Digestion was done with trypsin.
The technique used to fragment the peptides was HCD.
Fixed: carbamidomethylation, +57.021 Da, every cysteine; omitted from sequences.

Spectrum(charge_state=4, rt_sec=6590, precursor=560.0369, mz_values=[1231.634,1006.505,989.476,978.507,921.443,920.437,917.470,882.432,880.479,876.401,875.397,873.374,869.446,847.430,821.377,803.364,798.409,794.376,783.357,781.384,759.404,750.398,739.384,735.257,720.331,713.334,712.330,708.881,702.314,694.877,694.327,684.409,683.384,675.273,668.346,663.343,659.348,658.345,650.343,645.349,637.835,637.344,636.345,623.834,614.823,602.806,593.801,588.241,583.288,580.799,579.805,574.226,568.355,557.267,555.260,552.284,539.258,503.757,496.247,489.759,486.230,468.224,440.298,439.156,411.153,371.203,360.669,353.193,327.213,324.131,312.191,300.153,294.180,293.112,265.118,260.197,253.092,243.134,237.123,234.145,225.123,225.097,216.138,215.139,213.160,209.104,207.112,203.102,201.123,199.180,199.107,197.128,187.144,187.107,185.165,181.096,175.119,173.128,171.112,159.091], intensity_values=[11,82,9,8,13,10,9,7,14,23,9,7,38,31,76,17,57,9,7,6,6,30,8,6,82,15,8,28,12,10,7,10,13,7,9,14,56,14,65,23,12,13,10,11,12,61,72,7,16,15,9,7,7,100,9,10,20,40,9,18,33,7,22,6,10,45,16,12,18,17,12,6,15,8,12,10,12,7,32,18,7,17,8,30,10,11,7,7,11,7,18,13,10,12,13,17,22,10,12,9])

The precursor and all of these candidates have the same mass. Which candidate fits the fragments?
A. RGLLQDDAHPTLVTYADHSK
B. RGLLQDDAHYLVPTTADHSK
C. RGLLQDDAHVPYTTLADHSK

RGLLQDDAHPTLVTYADHSK, labeled A.

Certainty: almost certain, 99%
Assignments: 171.112 [int(GL)] | 173.128 [int(VT-CO)] | 181.096 [int(PT-H2O)] | 185.165 [int(LV-CO)] | 187.144 [int(TL-CO)] | 197.128 [int(TL-H2O)] | 199.107 [int(PT)] | 201.123 [int(VT)] | 209.104 [int(AH)] | 213.160 [int(LV)] | 215.139 [int(TL)] | 225.097 [int(HS)] | 234.145 [y2] | 237.123 [int(TY-CO)] | 253.092 [int(DH)] | 265.118 [int(TY)] | 294.180 [int(PTL-H2O)] | 312.191 [int(PTL)] | 324.131 [int(DAH)] | 327.213 [b3] | 353.193 [y3-H2O] | 360.669 [y6^2+] | 371.203 [y3] | 439.156 [int(DDAH)] | 440.298 [b4] | 468.224 [y4-H2O] | 486.230 [y4] | 503.757 [b9^2+] | 539.258 [y5-H2O] | 552.284 [b10^2+] | 557.267 [y5] | 568.355 [b5] | 593.801 [b11-H2O^2+] | 602.806 [b11^2+] | 650.343 [b12-H2O^2+] | 659.348 [b12^2+] | 683.384 [b6] | 702.314 [y6-H2O] | 708.881 [b13^2+] | 720.331 [y6] | 750.398 [b14-H2O^2+] | 759.404 [b14^2+] | 781.384 [b7-NH3] | 798.409 [b7] | 803.364 [y7-H2O] | 821.377 [y7] | 869.446 [b8] | 920.437 [y8] | 978.507 [a9] | 989.476 [b9-NH3] | 1006.505 [b9] | 1231.634 [y11]